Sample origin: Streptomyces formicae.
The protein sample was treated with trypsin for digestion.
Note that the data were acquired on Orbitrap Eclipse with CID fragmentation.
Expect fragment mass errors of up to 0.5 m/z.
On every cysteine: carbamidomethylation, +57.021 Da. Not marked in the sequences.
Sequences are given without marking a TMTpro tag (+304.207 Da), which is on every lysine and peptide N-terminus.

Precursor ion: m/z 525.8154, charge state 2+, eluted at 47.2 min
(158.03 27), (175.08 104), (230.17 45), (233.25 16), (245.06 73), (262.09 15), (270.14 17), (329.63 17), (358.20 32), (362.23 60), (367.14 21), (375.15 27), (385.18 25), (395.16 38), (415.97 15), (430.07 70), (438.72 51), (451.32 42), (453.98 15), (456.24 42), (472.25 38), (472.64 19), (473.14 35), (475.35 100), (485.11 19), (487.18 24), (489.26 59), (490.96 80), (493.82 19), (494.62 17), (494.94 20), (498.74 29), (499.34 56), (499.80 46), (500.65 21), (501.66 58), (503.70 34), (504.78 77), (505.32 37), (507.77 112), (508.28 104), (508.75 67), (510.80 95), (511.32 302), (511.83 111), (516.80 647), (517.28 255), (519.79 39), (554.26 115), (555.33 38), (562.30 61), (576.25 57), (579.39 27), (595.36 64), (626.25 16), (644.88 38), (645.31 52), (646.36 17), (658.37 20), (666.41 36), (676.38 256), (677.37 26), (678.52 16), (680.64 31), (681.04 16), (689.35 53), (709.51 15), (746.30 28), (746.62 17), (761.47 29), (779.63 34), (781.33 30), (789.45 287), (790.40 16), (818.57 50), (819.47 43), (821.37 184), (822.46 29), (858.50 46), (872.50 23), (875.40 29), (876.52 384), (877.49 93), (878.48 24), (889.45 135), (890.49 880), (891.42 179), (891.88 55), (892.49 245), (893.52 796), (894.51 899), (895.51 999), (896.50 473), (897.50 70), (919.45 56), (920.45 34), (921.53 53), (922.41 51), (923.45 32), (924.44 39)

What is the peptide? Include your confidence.
GISNLSR (prob. 0.99)

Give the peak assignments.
{"175.08": "y1", "262.09": "y2", "375.15": "y3", "489.26": "y4", "576.25": "y5", "689.35": "y6", "362.23": "b1", "475.35": "b2", "562.30": "b3", "676.38": "b4", "789.45": "b5", "876.52": "b6", "158.03": "y1-NH3", "358.20": "y3-NH3", "472.25": "y4-NH3", "658.37": "b4-H2O", "858.50": "b6-H2O", "516.80": "precursor-H2O++", "677.37": "b4 13C", "790.40": "b5 13C", "877.49": "b6 13C"}

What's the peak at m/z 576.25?
m/z 576.25 represents y5, namely the last 5 residues (SNLSR), charge 1+.